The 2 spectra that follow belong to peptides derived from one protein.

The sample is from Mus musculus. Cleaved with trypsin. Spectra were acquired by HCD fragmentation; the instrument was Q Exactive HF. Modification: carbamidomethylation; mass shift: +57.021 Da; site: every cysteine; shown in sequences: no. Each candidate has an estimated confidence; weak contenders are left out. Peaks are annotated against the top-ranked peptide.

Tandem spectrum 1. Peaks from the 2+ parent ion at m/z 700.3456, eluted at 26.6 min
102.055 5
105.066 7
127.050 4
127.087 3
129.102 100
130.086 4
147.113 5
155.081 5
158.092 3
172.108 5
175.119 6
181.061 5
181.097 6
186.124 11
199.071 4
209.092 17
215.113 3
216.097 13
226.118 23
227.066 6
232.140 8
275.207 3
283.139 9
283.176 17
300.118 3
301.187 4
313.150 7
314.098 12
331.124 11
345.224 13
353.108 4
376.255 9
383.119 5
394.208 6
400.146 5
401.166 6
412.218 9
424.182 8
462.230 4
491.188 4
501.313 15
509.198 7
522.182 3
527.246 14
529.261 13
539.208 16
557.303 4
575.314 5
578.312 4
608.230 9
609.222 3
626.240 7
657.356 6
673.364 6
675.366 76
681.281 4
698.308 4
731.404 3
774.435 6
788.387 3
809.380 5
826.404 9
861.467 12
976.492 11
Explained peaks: {"y1": 147.113, "y2": 275.207, "y3": 376.255, "y5": 578.312, "y6": 675.366, "y7": 774.435, "y8": 861.467, "y9": 976.492, "b2": 209.092, "b4": 424.182, "b5": 539.208, "b6": 626.240, "y1-H2O": 129.102, "y1-NH3": 130.086, "y6-H2O": 657.356, "b5-NH3": 522.182, "b6-H2O": 608.230, "a2": 181.097, "int. PSD": 300.118, "int. PSQ": 313.150, "int. SQD": 331.124, "int. PSDT": 401.166, "int. PSDTK": 529.261}
Possible identities:
- [Gln->pyro-Glu]-QPSQDSVPSDTKK [very likely]

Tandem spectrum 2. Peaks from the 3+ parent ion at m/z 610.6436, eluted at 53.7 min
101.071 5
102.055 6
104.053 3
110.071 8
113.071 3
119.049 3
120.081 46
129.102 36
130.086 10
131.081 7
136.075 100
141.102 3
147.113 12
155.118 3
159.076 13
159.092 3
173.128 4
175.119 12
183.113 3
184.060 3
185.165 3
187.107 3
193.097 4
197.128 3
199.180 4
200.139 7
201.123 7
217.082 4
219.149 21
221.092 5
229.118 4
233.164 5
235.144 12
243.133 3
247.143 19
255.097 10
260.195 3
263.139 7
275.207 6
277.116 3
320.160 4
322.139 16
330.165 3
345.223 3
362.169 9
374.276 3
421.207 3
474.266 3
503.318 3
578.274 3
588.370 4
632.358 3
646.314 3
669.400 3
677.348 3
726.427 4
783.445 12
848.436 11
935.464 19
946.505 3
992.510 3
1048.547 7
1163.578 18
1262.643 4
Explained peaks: {"y1": 147.113, "y2": 275.207, "y3": 374.276, "y4": 503.318, "y5": 632.358, "y7": 848.436, "y8": 935.464, "y9": 1048.547, "y10": 1163.578, "y11": 1262.643, "b2": 159.076, "b3": 322.139, "b4": 421.207, "y1-H2O": 129.102, "y1-NH3": 130.086, "a2": 131.081, "int. LS-CO": 173.128, "int. LS-H2O": 183.113, "int. GY-CO": 193.097, "int. LS": 201.123, "int. SE": 217.082, "int. VF-CO": 219.149, "int. GY": 221.092, "int. DL": 229.118, "int. YV-CO": 235.144, "int. VF": 247.143, "int. YV": 263.139, "int. GYV": 320.160, "int. FVD": 362.169, "imm. E": 102.055, "imm. F": 120.081, "imm. Y": 136.075}
Possible identities:
- TGYVFVDLSSEEEVKK [near certain]

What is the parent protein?
Probable RNA-binding protein 19 (Rbm19, Q8R3C6).

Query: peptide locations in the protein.
QPSQDSVPSDTKK (101-113), TGYVFVDLSSEEEVKK (332-347).

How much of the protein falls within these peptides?
The sequence coverage is 29 of 952 residues, equal to 3%.